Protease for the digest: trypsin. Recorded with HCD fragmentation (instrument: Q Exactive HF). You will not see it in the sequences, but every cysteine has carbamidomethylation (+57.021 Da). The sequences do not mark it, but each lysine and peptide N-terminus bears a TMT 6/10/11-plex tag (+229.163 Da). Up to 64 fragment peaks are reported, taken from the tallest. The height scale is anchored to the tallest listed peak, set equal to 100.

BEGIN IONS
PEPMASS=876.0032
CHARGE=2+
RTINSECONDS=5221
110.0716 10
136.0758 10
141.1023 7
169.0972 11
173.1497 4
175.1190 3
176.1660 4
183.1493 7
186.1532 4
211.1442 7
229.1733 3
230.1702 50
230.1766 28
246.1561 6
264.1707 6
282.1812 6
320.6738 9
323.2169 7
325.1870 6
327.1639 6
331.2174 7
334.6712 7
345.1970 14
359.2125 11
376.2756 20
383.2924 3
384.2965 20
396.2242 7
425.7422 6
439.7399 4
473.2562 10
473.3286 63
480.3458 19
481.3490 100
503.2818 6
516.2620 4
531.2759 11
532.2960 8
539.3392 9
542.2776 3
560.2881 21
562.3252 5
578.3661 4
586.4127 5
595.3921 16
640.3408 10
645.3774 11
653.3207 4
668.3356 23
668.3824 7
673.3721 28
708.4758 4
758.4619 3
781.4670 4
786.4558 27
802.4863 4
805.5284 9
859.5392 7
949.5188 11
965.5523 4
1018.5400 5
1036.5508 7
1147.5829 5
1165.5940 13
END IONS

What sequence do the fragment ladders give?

The precursor's neutral mass is 1749.992 Da, given m/z 876.0032 and charge 2+.

From a start of water plus a proton (19.018), the y ions read from the C-terminal end:
y1 376.2756: +357.2578 = K(+229.16)
y2 473.3286: +97.0530 = P
y3 586.4127: +113.0841 = L/I
y5 802.4863: +216.0736 = a gap that could be D + T, or E + S
y6 965.5523: +163.0660 = Y
The gap from the last y ion to the whole peptide (MH+) is 785.45, which corresponds to a gap, left open

Reading from the N-terminal end, the b series starts at a proton (1.007):
b1 359.2125: +358.2052 = E with the terminal +229.16
b2 473.2562: +114.0437 = N
b3 560.2881: +87.0319 = S
b4 673.3721: +113.0840 = L/I
b5 786.4558: +113.0837 = L/I
b6 949.5188: +163.0630 = Y
b7 1036.5508: +87.0320 = S
b8 1165.5940: +129.0432 = E
Between the last b ion and the whole peptide (MH+ - H2O): 567.39 = a gap, left open

The matching sequence is ENSLLYSEIPK, which has a calculated mass of 1749.992 Da. The ladders do not distinguish L from I.

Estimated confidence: 99%
Identified fragments: 473.33 y2, 230.17 tag ion, 673.37 b4, 786.46 b5, 560.29 b3, 376.28 y1, 1165.59 b8, 645.38 a4, 949.52 b6, 359.21 b1, 136.08 immonium Y, 473.26 b2, 532.30 a3, 1036.55 b7, 331.22 a1, 1147.58 b8-H2O, 586.41 y3, 1018.54 b7-H2O, 965.55 y6, 802.49 y5, 542.28 b3-H2O, 758.46 a5